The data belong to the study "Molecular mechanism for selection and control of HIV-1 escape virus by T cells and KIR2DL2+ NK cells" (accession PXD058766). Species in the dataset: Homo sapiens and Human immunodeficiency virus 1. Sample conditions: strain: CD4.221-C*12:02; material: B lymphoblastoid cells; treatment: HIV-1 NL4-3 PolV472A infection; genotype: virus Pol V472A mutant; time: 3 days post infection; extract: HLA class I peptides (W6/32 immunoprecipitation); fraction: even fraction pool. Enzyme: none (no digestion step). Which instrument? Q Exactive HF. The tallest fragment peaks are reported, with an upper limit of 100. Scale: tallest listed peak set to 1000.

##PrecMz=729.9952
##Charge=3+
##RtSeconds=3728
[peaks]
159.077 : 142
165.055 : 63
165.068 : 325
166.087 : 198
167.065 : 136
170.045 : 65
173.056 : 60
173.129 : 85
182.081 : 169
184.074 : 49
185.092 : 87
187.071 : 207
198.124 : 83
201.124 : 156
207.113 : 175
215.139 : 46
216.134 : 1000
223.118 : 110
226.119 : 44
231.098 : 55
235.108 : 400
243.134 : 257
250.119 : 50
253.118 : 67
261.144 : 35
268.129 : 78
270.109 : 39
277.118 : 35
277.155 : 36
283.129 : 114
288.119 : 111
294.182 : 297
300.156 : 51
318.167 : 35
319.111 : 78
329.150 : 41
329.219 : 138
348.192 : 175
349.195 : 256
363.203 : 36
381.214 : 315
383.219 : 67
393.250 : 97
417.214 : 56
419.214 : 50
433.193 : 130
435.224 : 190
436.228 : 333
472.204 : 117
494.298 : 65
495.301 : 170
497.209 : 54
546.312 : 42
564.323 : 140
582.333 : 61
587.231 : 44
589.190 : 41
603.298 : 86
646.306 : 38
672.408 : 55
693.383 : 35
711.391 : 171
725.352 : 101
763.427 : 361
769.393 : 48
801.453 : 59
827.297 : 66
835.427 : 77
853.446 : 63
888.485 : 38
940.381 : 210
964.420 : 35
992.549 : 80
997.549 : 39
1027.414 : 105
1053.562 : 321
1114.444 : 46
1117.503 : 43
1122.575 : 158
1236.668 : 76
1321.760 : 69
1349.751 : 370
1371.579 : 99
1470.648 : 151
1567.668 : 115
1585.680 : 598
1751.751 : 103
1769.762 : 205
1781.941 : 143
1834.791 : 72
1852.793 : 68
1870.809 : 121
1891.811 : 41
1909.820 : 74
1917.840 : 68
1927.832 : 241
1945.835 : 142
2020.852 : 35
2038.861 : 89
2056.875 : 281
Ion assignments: {"261.144": "y2+", "318.167": "y3+", "419.214": "y4+", "603.298": "y6+", "173.056": "b2+", "589.190": "b5+", "827.297": "b7+", "940.381": "b8+", "1027.414": "b9+", "1114.444": "b10+", "1371.579": "b12+", "1470.648": "b13+", "1585.680": "b14+", "1769.762": "b16+", "1870.809": "b17+", "1927.832": "b18+", "964.420": "b18++", "2056.875": "b19+", "243.134": "y2-H2O+", "300.156": "y3-H2O+", "1567.668": "b14-H2O+", "1751.751": "b16-H2O+", "1852.793": "b17-H2O+", "1909.820": "b18-H2O+", "2038.861": "b19-H2O+", "270.109": "internal TGE-H2O", "288.119": "internal TGE", "472.204": "internal PSTGE"}
Best match: GDDDWTHLSSKEVDPSTGEL, probability 0.99
Modified residues: none
Elemental formula: C92H138N24O38
Monoisotopic mass: 2186.9604 Da
Mass error: +1.5 ppm
Bonds covered: 13 of 19
Protein's organism: Homo sapiens
Order not fixed by the main ion series: G1-D2, D3-W5, T6-H7, K11-E12, P15-S16